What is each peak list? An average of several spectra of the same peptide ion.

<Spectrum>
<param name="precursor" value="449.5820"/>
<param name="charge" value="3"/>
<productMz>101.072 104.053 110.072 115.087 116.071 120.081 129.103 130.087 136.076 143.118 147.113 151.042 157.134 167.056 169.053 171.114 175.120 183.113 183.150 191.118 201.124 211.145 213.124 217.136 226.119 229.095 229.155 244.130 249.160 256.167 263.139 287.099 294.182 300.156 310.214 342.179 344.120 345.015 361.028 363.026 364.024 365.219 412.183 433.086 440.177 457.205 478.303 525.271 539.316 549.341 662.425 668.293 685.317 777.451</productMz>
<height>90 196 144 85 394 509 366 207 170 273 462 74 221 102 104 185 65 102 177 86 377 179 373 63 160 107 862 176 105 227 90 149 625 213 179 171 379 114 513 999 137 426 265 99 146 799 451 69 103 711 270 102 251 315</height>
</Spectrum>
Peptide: IGGNDLDIALAFK
Certainty: almost certain
Modified residues: none; Source protein: Uncharacterized chaperone protein YegD (yegD, P36928); Position in protein: 250-262
Explained peaks:
  120.081 immonium F
  129.103 y1-H2O
  130.087 y1-NH3
  143.118 a2
  147.113 y1
  171.114 b2
  183.113 y3²⁺
  229.095 int. GGN
  256.167 int. ALA
  287.099 int. GND
  294.182 y2
  300.156 int. DIA
  342.179 b4
  344.120 int. GGND
  365.219 y3
  440.177 b5-NH3
  457.205 b5
  478.303 y4
  549.341 y5
  662.425 y6
  668.293 b7-NH3
  685.317 b7
  777.451 y7

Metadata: Species of origin: Escherichia coli. Ion dissociation was performed by HCD.